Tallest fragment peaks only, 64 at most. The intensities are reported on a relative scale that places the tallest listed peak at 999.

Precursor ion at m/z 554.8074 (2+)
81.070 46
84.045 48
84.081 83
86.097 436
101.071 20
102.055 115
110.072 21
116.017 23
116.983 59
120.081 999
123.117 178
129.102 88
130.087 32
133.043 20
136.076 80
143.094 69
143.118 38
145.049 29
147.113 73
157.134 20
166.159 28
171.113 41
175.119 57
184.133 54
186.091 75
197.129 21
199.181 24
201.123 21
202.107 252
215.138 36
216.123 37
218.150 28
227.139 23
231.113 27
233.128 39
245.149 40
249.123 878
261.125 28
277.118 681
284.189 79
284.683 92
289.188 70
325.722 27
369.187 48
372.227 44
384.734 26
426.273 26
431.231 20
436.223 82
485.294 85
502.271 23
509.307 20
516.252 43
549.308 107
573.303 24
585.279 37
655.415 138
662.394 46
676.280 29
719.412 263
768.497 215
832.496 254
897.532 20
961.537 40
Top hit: FELGLLM(+15.99)AAK
Match confidence: near certain
Monoisotopic mass: 1107.5998 Da | Explained intensity: 72% | Backbone bonds with an ion: 9 of 9 | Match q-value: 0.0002 | Protein match: Uncharacterized protein (Esi_0198_0026, D8LHQ3) | Position in protein: 135-144 | Taxon: Ectocarpus siliculosus | Neutral mass: 1107.600 Da
Peak labels: 147.11 -> y1; 218.15 -> y2; 289.19 -> y3; 436.22 -> y4; 549.31 -> y5; 662.39 -> y6; 719.41 -> y7; 832.50 -> y8; 961.54 -> y9; 277.12 -> b2; 129.10 -> y1-H2O; 130.09 -> y1-NH3; 201.12 -> y2-NH3; 372.23 -> y4-CH4SO; 655.42 -> y7-CH4SO; 768.50 -> y8-CH4SO; 249.12 -> a2; 143.12 -> int. LG-CO; 171.11 -> int. LG; 261.13 -> int. LM(+15.99); 431.23 -> int. GLLM(+15.99); 84.05 -> Imm-E-H2O; 84.08 -> Imm-K-NH3; 86.10 -> Imm-L/I; 102.06 -> Imm-E; 120.08 -> Imm-F

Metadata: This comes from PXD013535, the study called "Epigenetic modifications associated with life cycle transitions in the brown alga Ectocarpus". Organism of origin: Ectocarpus siliculosus. Sample details: strain: Ec32; material: histones from isolated nuclei; extract: acid-extracted histones, SDS-PAGE gel band, protease digest. Protein digestion was performed with trypsin. Acquired on Q Exactive HF-X with HCD.